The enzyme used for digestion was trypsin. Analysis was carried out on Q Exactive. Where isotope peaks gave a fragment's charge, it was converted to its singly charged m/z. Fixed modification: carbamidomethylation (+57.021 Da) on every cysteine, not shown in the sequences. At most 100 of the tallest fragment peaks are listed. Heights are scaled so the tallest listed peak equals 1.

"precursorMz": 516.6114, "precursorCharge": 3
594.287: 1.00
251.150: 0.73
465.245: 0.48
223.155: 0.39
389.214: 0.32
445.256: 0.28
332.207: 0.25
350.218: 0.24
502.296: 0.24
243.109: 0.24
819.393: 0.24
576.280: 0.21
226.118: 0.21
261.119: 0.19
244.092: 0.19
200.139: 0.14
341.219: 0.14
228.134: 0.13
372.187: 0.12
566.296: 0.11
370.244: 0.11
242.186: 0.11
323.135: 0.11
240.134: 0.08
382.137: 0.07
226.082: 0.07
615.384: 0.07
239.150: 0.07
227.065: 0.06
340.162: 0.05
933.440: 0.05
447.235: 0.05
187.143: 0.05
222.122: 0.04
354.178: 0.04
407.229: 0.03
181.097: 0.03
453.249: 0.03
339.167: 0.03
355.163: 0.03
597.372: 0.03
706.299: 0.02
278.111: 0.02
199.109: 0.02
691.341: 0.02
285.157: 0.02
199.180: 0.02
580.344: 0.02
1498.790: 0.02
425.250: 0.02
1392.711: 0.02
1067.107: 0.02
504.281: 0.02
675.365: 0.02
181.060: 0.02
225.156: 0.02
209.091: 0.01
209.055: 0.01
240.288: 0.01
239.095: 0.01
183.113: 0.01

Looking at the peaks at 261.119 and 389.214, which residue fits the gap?
The peaks are 128.095 apart, matching lysine (K) with residue mass 128.095.

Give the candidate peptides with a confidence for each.
HLVDEPQNLIKQN
Estimated probability: 0.99

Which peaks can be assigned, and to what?
int NL-CO 200.139
a2 223.155
int PQ 226.118
int NL 228.134
int IK 242.186
y2-H2O 243.109
y2-NH3 244.092
b2 251.150
y2 261.119
b3-H2O 332.207
int PQN 340.162
int NLI 341.219
b3 350.218
int EPQ 355.163
int IKQ 370.244
y3-NH3 372.187
y3 389.214
b4-H2O 447.235
b4 465.245
y4 502.296
a5 566.296
b5-H2O 576.280
b5 594.287
y5 615.384
b6 691.341
b7 819.393
b8 933.440